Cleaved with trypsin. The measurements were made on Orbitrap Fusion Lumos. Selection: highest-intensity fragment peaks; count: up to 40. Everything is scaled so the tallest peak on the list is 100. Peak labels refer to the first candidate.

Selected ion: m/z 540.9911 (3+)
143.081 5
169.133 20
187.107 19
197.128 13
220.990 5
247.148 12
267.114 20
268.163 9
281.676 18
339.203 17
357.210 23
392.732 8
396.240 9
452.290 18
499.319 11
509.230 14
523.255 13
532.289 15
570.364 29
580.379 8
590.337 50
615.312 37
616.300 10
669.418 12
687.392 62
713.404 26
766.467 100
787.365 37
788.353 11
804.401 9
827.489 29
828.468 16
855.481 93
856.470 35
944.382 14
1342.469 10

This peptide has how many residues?
Its length is 17 residues.

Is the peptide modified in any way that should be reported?
No, there is none to report.

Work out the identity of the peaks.
187.107  y2 +PA
499.319  y5 +ALK
570.364  y6 +A
669.418  y7 +V
766.467  y8 +P
143.081  b2 +AA
396.240  b4 +PR
247.148  b5++ +P
590.337  b6 +P
687.392  b7 +P
392.732  b8++ +P
855.481  b9 +A
827.489  a9
169.133  int PV-CO
197.128  int PV
268.163  int APV
339.203  int APVA
580.379  int PVAALK

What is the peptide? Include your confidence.
AAPRPPPPAPVAALKPA
Confidence: 0.99

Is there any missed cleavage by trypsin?
Zero missed sites.

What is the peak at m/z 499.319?
Peak m/z 499.319 -> y5: the last 5 residues (ALKPA), charge 1+.

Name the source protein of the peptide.
Dihydrolipoyllysine-residue succinyltransferase component of 2-oxoglutarate dehydrogenase complex, mitochondrial (Dlst, Q9VGQ1), residues 202 to 218.